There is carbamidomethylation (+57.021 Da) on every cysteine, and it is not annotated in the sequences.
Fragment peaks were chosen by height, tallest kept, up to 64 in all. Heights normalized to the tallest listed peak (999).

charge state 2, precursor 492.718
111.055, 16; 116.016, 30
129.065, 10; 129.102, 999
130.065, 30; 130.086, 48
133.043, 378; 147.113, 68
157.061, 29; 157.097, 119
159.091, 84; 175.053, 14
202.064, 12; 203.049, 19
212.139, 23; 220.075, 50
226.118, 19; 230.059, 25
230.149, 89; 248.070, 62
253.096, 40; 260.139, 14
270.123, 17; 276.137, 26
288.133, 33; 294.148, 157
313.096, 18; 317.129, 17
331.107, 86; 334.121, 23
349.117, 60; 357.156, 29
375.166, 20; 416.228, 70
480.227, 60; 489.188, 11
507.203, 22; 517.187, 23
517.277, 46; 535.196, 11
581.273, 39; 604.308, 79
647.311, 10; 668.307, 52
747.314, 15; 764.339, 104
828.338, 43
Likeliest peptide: GVCSTWM[+15.9949]K
How sure: 99%
Modified residues: oxidation on M7; Molecular formula: C41H65N11O13S2; Calculated mass: 983.4205 Da; Share of listed intensity explained: 89%; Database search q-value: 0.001; Residues whose order the peaks leave open: G1-V2
Fragment assignments: a2 129.102, immonium C(cam) 133.043, y2 294.148, b2 157.097, y6-CH4SO 764.339, y2-CH4SO 230.149, int CST-H2O 331.107, immonium W 159.091, y5-CH4SO 604.308, y3-CH4SO 416.228, y1 147.113, int CS 248.070, int CST 349.117, y3 480.227, y5 668.307, int CS-CO 220.075, y1-NH3 130.086, y4-CH4SO 517.277, y6 828.338, y4 581.273, int TW 288.133, int STW-H2O 357.156, y2-H2O 276.137, int CS-H2O 230.059, int WM[+15.9949] 334.121, int STW 375.166, b3 317.129, int TW-H2O 270.123, int TW-CO 260.139, int CSTW 535.196

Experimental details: The proteins underwent trypsin digestion. Instrument used: Q Exactive.